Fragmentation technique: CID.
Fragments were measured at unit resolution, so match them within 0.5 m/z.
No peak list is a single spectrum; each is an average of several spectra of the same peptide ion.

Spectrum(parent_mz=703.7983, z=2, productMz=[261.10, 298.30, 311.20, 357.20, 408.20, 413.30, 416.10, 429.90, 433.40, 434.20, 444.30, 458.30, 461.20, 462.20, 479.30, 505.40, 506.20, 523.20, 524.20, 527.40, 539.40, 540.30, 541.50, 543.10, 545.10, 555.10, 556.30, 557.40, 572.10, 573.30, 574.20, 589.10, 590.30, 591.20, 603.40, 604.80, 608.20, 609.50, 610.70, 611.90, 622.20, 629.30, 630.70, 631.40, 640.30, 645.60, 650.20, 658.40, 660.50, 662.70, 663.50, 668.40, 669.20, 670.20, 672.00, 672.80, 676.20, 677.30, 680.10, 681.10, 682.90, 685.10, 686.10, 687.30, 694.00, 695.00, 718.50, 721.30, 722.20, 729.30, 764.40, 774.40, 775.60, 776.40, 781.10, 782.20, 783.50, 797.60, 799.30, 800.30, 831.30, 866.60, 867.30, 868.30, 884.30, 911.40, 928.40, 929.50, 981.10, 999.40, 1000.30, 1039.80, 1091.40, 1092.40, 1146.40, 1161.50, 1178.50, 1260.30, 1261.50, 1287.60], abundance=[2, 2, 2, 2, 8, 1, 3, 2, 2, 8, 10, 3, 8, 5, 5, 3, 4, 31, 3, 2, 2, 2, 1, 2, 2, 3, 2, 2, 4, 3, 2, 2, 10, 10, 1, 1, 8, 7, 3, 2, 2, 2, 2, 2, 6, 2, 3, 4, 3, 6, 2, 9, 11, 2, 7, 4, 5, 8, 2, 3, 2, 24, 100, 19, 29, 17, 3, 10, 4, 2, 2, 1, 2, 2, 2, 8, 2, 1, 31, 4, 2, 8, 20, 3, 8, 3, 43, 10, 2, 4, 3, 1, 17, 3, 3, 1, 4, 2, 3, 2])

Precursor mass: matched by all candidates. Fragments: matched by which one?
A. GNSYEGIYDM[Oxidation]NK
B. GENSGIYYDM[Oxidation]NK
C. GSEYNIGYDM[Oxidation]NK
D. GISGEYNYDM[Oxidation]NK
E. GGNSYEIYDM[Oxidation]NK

GGNSYEIYDM[Oxidation]NK, choice E. Per candidate, the matched b and y ions number 11 for A, 10 for B, 10 for C, 12 for D and 15 for E.

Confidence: firm
Peak assignments: 686.10 -> y5; 928.40 -> y7; 799.30 -> y6; 523.20 -> y4; 867.30 -> b8-NH3; 1091.40 -> y8; 669.20 -> y5-NH3; 721.30 -> b7; 929.50 -> y7 M+1; 884.30 -> b8; 461.20 -> b5-H2O; 408.20 -> y3; 608.20 -> b6; 479.30 -> b5; 800.30 -> y6 M+1; 999.40 -> b9; 506.20 -> y4-NH3; 1178.50 -> y9; 722.20 -> b7 M+1; 1146.40 -> b10; 868.30 -> b8-NH3 M+1; 911.40 -> y7-NH3; 1092.40 -> y8 M+1; 524.20 -> y4 M+1; 1000.30 -> b9 M+1; 670.20 -> y5-NH3 M+1; 261.10 -> y2